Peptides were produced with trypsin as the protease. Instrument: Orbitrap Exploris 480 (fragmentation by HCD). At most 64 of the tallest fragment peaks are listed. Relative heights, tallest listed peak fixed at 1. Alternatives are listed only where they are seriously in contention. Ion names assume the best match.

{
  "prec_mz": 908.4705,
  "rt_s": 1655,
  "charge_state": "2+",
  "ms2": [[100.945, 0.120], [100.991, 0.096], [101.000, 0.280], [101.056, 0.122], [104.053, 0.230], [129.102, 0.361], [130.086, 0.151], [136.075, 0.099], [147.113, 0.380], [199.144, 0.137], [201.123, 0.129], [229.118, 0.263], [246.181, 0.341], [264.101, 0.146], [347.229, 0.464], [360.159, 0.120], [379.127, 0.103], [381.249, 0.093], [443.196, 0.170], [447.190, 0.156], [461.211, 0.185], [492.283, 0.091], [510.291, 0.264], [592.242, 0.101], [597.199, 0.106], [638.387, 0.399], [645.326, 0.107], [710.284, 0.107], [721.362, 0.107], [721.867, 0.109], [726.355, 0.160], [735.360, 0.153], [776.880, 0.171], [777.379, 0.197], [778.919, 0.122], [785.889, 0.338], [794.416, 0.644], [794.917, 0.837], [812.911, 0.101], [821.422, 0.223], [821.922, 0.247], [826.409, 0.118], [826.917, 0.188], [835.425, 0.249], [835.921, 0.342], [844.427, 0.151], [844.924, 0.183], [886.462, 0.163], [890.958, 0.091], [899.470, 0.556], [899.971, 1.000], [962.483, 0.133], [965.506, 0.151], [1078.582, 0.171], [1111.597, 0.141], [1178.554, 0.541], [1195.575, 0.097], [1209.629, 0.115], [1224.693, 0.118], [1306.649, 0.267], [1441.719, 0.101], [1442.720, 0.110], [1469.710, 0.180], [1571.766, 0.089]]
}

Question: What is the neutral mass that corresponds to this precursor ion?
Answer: 1814.926 Da, obtained as 2 × (m/z − 1.00728).

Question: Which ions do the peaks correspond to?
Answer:
- 147.11: y1 +K
- 246.18: y2 +V
- 347.23: y3 +T
- 510.29: y4 +Y
- 638.39: y5 +K
- 1224.69: y10
- 794.42: y13²⁺ +MTM
- 229.12: b2 +LD
- 360.16: b3 +M
- 461.21: b4 +T
- 592.24: b5 +M
- 962.48: b8 +LTR
- 1178.55: b10 +TD
- 1306.65: b11 +K
- 1469.71: b12 +Y
- 735.36: b12²⁺
- 785.89: b13²⁺ +T
- 835.43: b14²⁺ +V
- 129.10: y1-H2O
- 130.09: y1-NH3
- 492.28: y4-H2O
- 443.20: b4-H2O
- 726.36: b12-H2O²⁺
- 776.88: b13-H2O²⁺
- 826.41: b14-H2O²⁺
- 201.12: a2
- 1441.72: a12
- 899.47: parent-H2O²⁺
- 104.05: Imm-M
- 136.08: Imm-Y
- 777.38: b13-H2O²⁺ M+1
- 794.92: y13²⁺ M+1
- 826.92: b14-H2O²⁺ M+1
- 835.92: b14²⁺ M+1
- 899.97: parent-H2O²⁺ M+1
- 1442.72: a12 M+1

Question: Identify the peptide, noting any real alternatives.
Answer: LDMTMLTRTDKYTVK
Reliability: near certain, 99%

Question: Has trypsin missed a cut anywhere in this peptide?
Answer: No cut occurred after R8 and K11, so the count is 2.

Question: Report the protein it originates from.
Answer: beta-galactosidase (Amuc_0824, B2UQC2), residues 1116 to 1130.